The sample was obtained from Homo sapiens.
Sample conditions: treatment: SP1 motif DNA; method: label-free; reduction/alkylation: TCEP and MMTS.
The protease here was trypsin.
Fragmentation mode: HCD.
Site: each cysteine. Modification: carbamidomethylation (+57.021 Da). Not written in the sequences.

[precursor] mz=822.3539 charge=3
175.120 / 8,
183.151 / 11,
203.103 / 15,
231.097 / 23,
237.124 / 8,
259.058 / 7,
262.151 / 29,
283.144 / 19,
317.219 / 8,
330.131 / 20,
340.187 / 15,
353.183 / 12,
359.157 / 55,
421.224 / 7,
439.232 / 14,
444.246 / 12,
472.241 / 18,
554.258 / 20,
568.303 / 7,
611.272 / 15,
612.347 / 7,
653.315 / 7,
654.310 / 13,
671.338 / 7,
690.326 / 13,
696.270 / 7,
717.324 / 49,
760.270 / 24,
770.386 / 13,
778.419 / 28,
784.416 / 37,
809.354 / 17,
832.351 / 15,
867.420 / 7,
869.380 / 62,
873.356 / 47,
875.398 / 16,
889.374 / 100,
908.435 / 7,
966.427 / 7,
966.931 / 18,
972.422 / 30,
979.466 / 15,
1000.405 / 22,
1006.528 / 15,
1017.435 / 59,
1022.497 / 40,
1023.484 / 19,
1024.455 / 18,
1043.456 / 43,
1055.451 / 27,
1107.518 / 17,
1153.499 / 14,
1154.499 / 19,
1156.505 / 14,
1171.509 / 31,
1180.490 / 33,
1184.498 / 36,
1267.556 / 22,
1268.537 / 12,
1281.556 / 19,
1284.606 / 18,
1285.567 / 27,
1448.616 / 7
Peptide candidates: {"GREFYSEWETYQGDYYESR": "99%"}
PTMs: none
Monoisotopic mass: 2464.0244 Da
Error: +6.3 ppm
Intensity explained: 48%
Backbone bonds with an ion: 12 of 18
Residues whose order the peaks leave open: G1-Y5, S6-E7, Y16-E17
What each peak is:
175.120 / 8 y1,
183.151 / 11 n/a,
203.103 / 15 internal-ET-CO,
231.097 / 23 internal-ET,
237.124 / 8 n/a,
259.058 / 7 n/a,
262.151 / 29 y2,
283.144 / 19 n/a,
317.219 / 8 n/a,
330.131 / 20 n/a,
340.187 / 15 n/a,
353.183 / 12 n/a,
359.157 / 55 y5^2+,
421.224 / 7 n/a,
439.232 / 14 n/a,
444.246 / 12 n/a,
472.241 / 18 n/a,
554.258 / 20 y4,
568.303 / 7 n/a,
611.272 / 15 n/a,
612.347 / 7 n/a,
653.315 / 7 b5,
654.310 / 13 n/a,
671.338 / 7 n/a,
690.326 / 13 n/a,
696.270 / 7 n/a,
717.324 / 49 y5,
760.270 / 24 n/a,
770.386 / 13 n/a,
778.419 / 28 n/a,
784.416 / 37 n/a,
809.354 / 17 n/a,
832.351 / 15 y6,
867.420 / 7 n/a,
869.380 / 62 b7,
873.356 / 47 n/a,
875.398 / 16 n/a,
889.374 / 100 y7,
908.435 / 7 n/a,
966.427 / 7 n/a,
966.931 / 18 n/a,
972.422 / 30 n/a,
979.466 / 15 n/a,
1000.405 / 22 y8-NH3,
1006.528 / 15 n/a,
1017.435 / 59 y8,
1022.497 / 40 n/a,
1023.484 / 19 n/a,
1024.455 / 18 n/a,
1043.456 / 43 n/a,
1055.451 / 27 b8,
1107.518 / 17 n/a,
1153.499 / 14 n/a,
1154.499 / 19 n/a,
1156.505 / 14 a9,
1171.509 / 31 n/a,
1180.490 / 33 y9,
1184.498 / 36 b9,
1267.556 / 22 b10-H2O,
1268.537 / 12 b10-NH3,
1281.556 / 19 y10,
1284.606 / 18 n/a,
1285.567 / 27 b10,
1448.616 / 7 b11